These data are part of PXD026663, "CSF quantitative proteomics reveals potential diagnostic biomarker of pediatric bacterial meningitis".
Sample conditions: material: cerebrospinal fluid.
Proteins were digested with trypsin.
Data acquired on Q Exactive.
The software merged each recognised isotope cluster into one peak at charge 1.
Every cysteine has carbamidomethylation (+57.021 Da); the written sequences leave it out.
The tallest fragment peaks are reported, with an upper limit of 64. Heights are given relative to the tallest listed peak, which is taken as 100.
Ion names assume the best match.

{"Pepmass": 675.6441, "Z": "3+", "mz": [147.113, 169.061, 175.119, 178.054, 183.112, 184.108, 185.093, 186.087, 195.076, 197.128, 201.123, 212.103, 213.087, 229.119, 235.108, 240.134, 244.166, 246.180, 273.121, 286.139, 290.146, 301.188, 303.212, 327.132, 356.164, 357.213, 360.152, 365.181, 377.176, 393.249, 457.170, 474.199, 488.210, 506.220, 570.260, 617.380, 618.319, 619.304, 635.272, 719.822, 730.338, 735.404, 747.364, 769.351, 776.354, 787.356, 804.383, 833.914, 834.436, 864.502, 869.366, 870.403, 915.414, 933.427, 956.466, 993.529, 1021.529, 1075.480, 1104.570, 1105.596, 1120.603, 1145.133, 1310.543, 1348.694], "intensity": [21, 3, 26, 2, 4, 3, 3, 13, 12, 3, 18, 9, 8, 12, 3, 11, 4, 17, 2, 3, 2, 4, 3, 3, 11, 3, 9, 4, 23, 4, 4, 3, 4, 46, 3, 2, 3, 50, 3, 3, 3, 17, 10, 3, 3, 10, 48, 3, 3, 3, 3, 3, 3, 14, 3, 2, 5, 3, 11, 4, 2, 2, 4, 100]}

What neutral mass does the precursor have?
2023.910 Da, which is the difference m/z − 1.00728 multiplied by 3.

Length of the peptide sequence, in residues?
17 amino acid residues.

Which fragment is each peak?
175.12 y1 | 184.11 a2 | 185.09 PD-CO internal | 186.09 GQ internal | 195.08 b2-NH3 | 212.10 b2 | 213.09 PD internal | 273.12 y2-NH3 | 290.15 y2 | 327.13 b3 | 357.21 LKD internal | 360.15 y3-NH3 | 365.18 y6-H2O^2 | 377.18 y3 | 457.17 b4-NH3 | 474.20 b4 | 488.21 y4-H2O | 506.22 y4 | 570.26 b5-NH3 | 619.30 y5 | 719.82 y12^2 | 730.34 y6-NH3 | 747.36 y6 | 787.36 y7-NH3 | 804.38 y7 | 915.41 y8-H2O | 933.43 y8 | 1075.48 b9-NH3 | 1310.54 y11

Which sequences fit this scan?
NPDFLKDDFEGQLESDR
Confidence: secure, 99%

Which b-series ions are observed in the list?
b2, b3 and b4.

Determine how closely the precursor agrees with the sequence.
By calculation the m/z is 675.6447, which means an error of -0.9 ppm.

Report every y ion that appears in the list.
y1, y2, y3, y4, y5, y6, y7, y8, y11 and y12.